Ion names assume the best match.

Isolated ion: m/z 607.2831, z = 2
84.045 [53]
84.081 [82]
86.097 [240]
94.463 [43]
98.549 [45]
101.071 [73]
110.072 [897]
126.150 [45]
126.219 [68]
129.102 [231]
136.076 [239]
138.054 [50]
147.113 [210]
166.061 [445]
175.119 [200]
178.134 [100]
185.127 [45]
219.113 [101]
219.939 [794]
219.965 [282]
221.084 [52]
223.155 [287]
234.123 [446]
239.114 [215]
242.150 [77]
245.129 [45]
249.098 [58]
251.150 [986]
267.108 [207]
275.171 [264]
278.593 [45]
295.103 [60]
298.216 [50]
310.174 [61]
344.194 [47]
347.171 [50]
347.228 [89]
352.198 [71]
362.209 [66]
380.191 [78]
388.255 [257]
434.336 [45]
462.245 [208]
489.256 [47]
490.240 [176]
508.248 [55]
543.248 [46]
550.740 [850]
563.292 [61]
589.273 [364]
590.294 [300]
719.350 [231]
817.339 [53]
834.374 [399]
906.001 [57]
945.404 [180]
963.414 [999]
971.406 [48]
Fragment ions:
y1	175.12
y3	462.25
y5	719.35
y6	834.37
y7	963.41
y8 2+	550.74
b2	251.15
b3	380.19
y6-NH3	817.34
y7-H2O	945.40
a2	223.16
a3	352.20
int HE-CO	239.11
int HE-H2O	249.10
int HE	267.11
E-H2O immonium	84.05
L/I immonium	86.10
Q immonium	101.07
H immonium	110.07
First choice: LHEDEQWTR
Reliability: 99%
PTMs: none
Molecular formula: C52H76N16O18
Mass error: -0.6 ppm
Protein: Terribly reduced optic lobes, isoform BD (trol, A0ACD4DAU3)
Residues: 2529-2537
Species: Drosophila melanogaster
Order not shown by the fragments: E5-Q6, W7-T8

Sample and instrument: Source organism: Drosophila melanogaster. Recorded for this sample: material: flight muscle. Digest: trypsin. Instrument used: Q Exactive HF. Fragmentation used: HCD.